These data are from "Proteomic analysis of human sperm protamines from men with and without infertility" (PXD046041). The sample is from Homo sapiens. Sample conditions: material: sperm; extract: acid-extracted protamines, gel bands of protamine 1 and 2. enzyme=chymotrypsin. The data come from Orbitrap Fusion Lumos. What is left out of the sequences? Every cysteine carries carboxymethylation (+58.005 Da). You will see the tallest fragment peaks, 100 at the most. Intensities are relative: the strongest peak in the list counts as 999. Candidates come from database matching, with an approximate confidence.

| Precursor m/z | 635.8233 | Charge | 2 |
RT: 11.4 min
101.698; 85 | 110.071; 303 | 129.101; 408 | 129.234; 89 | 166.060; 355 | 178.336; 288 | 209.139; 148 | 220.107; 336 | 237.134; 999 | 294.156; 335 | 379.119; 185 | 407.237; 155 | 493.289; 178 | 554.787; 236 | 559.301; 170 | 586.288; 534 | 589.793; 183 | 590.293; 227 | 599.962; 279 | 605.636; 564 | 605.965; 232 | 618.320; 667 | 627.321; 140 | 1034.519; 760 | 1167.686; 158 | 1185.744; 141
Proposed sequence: VHGLSKEQASASG
Confidence: 90%
PTMs: none; Formula: C52H87N17O20; Theoretical neutral mass: 1269.6313 Da; Precursor error: +0.6 ppm; Matched intensity: 49%; Bonds covered: 5 of 12; From protein: Semenogelin-2 (SEMG2, Q02383); Location: 168-180; Stretches of unproven order: S5-A11, S12-G13
Annotated peaks: {"y11+": 1034.519, "y12++": 586.288, "b2+": 237.134, "b3+": 294.156, "b4+": 407.237, "b11++": 554.787, "b12-NH3++": 589.793, "a2+": 209.139, "prec-NH3++": 627.321, "imm H": 110.071, "b12-NH3++ iso1": 590.293}